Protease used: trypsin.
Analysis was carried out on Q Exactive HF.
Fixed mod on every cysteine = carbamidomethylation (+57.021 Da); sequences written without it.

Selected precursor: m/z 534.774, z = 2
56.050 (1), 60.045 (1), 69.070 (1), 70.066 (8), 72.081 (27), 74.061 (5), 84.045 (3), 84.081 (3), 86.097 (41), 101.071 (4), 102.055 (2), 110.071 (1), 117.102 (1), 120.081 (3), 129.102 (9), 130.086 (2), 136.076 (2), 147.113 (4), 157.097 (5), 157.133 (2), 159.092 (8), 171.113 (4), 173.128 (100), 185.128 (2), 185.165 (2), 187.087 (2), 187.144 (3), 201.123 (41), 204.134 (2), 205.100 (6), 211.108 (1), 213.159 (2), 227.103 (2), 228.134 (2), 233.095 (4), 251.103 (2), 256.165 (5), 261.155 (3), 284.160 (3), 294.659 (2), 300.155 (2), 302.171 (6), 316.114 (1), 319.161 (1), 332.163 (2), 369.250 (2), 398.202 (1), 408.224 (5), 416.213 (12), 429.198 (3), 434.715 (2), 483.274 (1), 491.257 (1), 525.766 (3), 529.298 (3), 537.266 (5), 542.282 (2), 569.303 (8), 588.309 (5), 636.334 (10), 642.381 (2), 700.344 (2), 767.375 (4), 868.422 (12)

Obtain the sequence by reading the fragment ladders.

Precursor m/z 534.774 at 2+ works out to 1067.533 Da neutral mass.

y ladder, read from the C-terminal end, beginning with water plus a proton (19.018):
y1 147.113: +128.095 = K
y2 204.134: +57.021 = G
y3 261.155: +57.021 = G
y4 408.224: +147.069 = F
y5 537.266: +129.042 = E
y6 636.334: +99.068 = V
y7 767.375: +131.041 = M
y8 868.422: +101.047 = T
Final y -> MH+: 200.12 = tentatively L/I + S, or T + V, order unknown

From the N-terminus, the b series, with one proton (1.007) as its origin:
b2 201.123: +200.116 = tentatively L/I + S, or T + V, order unknown
b3 302.171: +101.048 = T

These steps get as far as [200.116]TMVEFGGK, leaving the gaps open.

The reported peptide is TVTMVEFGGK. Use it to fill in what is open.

TV weighs 200.116, for the gap of 200.116.
Total: 1067.532 Da calculated, 1067.533 Da from the precursor.

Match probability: 99%
Peaks accounted for: 72.08 = V immonium, 74.06 = a1, 84.05 = E-H2O immonium, 84.08 = K-NH3 immonium, 102.06 = E immonium, 120.08 = F immonium, 129.10 = y1-H2O, 130.09 = y1-NH3, 147.11 = y1, 173.13 = a2, 201.12 = b2, 204.13 = y2, 205.10 = int TM-CO, 233.10 = int TM, 261.16 = y3, 284.16 = b3-H2O, 302.17 = b3, 332.16 = int VTM, 408.22 = y4, 434.72 = y8^2, 525.77 = p-H2O^2, 537.27 = y5, 636.33 = y6, 767.38 = y7, 868.42 = y8